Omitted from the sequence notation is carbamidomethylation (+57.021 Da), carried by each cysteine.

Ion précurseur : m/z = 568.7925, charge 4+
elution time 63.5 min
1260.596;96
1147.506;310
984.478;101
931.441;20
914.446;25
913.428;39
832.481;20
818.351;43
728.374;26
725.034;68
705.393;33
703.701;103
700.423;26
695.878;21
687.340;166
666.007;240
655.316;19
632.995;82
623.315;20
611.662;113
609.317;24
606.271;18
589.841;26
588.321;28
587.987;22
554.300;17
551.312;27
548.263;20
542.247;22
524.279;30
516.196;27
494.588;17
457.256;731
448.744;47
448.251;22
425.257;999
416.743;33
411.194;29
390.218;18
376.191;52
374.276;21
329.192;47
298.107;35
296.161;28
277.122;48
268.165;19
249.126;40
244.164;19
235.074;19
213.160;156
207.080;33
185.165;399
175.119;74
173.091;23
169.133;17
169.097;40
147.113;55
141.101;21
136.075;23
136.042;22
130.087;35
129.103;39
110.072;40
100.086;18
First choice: VLM(diox)ATNRPDTLDPALM(ox)RPGR, probability 35%
Peak annotations:
y1	175.119
a2	185.165
b2	213.160
y3	329.192
b3	376.191
y8-64(2+)	425.257
y8-17(2+)	448.744
y8(2+)	457.256
int. PDTLD	542.247
y16(3+)	609.317
y17(3+)	632.995
y18(3+)	687.340
y19(3+)	725.034

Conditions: The sample comes from Homo sapiens. The sample: strain: HCT116; material: cells; genotype: PSMD6-EGFP-3xFLAG knock-in (homozygous); treatment: formaldehyde cross-linking 0.2%; extract: anti-FLAG pull-down, FLAG peptide elution. Proteins were proteolysed with trypsin. MS2 spectra: HCD, acquired on Q Exactive.